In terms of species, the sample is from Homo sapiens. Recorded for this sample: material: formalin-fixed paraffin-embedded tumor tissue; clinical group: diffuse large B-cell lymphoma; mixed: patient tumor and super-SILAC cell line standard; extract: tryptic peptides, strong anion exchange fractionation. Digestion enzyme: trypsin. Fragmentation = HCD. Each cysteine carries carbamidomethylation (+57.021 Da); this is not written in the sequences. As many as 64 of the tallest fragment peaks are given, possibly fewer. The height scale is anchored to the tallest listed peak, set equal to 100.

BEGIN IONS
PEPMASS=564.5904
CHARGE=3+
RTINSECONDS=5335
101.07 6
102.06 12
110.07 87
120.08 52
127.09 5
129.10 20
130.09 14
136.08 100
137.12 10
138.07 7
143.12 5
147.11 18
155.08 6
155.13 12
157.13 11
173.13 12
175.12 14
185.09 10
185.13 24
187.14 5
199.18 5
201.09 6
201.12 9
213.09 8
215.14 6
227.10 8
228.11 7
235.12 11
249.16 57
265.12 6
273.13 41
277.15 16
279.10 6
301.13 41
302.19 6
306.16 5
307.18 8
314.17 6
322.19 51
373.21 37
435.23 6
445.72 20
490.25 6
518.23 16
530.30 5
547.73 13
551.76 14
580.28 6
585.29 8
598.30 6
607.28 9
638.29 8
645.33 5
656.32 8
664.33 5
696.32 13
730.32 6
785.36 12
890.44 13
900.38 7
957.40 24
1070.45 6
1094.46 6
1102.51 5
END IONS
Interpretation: HYPSIHGDFSNDFR
Reliability: confident, 99%
Other possibilities: none close
Mods: none | Monoisotopic mass: 1690.7488 Da | From protein: Integrator complex subunit 9 (INTS9, Q9NV88) | Species: Homo sapiens | Precursor neutral mass: 1690.749 Da | Residues the ladder does not order: H1-Y2, P3-I5, S10-D12
Peak labels: 110.07 = immonium H, 120.08 = immonium F, 136.08 = immonium Y, 173.13 = internal SI-CO, 175.12 = y1, 185.09 = internal PS, 201.12 = internal SI, 273.13 = a2, 301.13 = b2, 322.19 = y2, 435.23 = internal PSIH, 547.73 = y9++, 580.28 = b5-H2O, 598.30 = b5, 607.28 = internal PSIHGD, 638.29 = y5, 696.32 = y12++, 785.36 = y6, 900.38 = y7, 957.40 = y8, 1094.46 = y9